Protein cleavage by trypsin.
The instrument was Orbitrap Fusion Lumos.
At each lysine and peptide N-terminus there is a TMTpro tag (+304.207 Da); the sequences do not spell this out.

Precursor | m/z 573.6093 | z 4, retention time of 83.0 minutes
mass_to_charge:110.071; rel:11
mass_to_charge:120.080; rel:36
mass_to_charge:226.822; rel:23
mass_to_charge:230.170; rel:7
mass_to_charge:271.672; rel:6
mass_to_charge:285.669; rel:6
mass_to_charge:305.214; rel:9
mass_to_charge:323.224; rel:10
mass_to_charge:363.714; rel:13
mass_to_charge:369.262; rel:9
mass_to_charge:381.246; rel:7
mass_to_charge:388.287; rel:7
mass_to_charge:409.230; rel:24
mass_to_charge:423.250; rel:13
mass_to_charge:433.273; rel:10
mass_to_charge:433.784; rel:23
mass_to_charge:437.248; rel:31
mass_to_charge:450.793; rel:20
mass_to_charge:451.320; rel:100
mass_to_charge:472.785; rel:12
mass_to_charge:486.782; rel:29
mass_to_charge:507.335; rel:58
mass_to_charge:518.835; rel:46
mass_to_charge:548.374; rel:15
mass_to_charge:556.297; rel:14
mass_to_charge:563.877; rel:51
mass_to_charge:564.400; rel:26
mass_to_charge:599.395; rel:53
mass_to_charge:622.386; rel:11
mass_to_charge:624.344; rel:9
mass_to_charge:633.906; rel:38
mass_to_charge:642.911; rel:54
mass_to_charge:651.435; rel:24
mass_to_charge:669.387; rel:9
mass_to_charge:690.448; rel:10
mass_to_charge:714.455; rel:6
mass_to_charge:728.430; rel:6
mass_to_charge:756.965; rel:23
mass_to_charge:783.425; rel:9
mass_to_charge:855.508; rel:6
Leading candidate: KYLLASLDQSLK - favoured, 75%; or KYLIASLDQSLK - outside chance, 25%
Measured neutral mass: 2290.408 Da
Fragment matches (top candidate): 305.214: intact tag, 369.262: b1²⁺, 381.246: y4-H2O²⁺, 450.793: b2²⁺, 451.320: y1, 507.335: b3²⁺, 563.877: b4²⁺, 564.400: y2, 599.395: b5²⁺, 633.906: b6-H2O²⁺, 642.911: b6²⁺, 651.435: y3, 690.448: b7-H2O²⁺, 756.965: b8²⁺, 855.508: b10-H2O²⁺
Further peaks fit a co-eluting peptide: QHVGFVFQNFNLFPHR, 4+, precursor 573.56. Ions: 409.230: y3, 556.297: y4, 669.387: y5, 783.425: y6